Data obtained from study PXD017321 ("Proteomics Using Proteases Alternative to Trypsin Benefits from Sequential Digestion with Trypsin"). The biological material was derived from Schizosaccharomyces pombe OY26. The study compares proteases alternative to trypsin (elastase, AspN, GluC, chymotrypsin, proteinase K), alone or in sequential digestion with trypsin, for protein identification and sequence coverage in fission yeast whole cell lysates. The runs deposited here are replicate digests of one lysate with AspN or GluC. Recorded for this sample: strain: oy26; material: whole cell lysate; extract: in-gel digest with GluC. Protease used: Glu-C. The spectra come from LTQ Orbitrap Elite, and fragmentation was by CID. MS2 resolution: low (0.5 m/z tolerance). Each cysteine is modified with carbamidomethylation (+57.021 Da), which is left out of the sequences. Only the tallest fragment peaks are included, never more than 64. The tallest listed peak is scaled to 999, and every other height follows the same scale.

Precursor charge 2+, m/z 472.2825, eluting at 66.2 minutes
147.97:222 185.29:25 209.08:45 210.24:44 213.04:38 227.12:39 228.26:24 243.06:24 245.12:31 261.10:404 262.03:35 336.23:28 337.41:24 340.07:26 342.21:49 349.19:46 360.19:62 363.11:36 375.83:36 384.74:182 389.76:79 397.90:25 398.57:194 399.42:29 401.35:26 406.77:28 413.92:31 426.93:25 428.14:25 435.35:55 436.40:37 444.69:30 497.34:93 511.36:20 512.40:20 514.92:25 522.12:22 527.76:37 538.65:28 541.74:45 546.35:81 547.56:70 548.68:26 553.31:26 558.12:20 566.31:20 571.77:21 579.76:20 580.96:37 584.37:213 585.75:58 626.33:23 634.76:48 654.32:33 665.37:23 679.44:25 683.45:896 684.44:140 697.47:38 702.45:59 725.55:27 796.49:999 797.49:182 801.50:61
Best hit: AAVRVSVLE 0.99
Mass error: +0.7 ppm | Matched intensity: 61% | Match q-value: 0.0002 | Species: Schizosaccharomyces pombe | Precursor neutral mass: 942.550 Da
What each peak is: 796.49 b8, 683.45 b7, 261.10 y2, 147.97 y1, 584.37 b6, 797.49 b8 iso1, 497.34 b5, 546.35 y5, 360.19 y3, 801.50 y7, 702.45 y6, 665.37 b7-H2O, 566.31 b6-H2O